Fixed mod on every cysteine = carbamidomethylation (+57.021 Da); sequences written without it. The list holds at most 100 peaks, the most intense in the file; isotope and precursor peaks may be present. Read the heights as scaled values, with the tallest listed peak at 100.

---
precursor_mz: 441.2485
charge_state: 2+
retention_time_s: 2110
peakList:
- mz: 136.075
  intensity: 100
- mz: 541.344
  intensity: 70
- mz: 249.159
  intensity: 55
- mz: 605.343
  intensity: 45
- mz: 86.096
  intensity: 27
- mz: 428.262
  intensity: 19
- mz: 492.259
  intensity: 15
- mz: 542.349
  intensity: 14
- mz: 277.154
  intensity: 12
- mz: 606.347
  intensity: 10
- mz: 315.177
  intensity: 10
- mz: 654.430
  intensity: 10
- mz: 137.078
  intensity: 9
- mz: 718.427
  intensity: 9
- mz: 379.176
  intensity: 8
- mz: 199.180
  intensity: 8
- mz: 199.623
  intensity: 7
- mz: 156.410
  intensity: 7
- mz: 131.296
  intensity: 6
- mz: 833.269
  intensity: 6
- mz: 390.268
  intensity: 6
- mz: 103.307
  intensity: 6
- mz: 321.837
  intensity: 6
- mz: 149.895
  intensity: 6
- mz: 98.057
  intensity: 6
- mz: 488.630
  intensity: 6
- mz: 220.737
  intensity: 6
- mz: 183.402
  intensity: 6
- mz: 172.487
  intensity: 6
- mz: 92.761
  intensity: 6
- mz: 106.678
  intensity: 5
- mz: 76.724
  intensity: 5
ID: YLLLM[+15.9949]GR [very high]
Elemental formula: C40H68N10O10S | Mass error: -1.8 ppm | Explained intensity: 80%
Fragment annotation:
* 379.176 = y3
* 492.259 = y4
* 605.343 = y5
* 718.427 = y6
* 277.154 = b2
* 315.177 = y3-CH4SO
* 428.262 = y4-CH4SO
* 541.344 = y5-CH4SO
* 654.430 = y6-CH4SO
* 249.159 = a2
* 86.096 = immonium L/I
* 136.075 = immonium Y
* 137.078 = immonium Y 13C
* 542.349 = y5-CH4SO 13C
* 606.347 = y5 13C

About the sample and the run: Taxonomy: Prevotella intermedia ATCC 25611 = DSM 20706. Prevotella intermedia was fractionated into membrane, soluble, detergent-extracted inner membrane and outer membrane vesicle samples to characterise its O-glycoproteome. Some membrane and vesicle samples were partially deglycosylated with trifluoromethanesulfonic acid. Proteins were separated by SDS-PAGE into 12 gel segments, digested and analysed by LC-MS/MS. Experimental condition: strain: ATCC 25611. The protein sample was treated with trypsin for digestion. For these measurements the instrument was Orbitrap Fusion Lumos.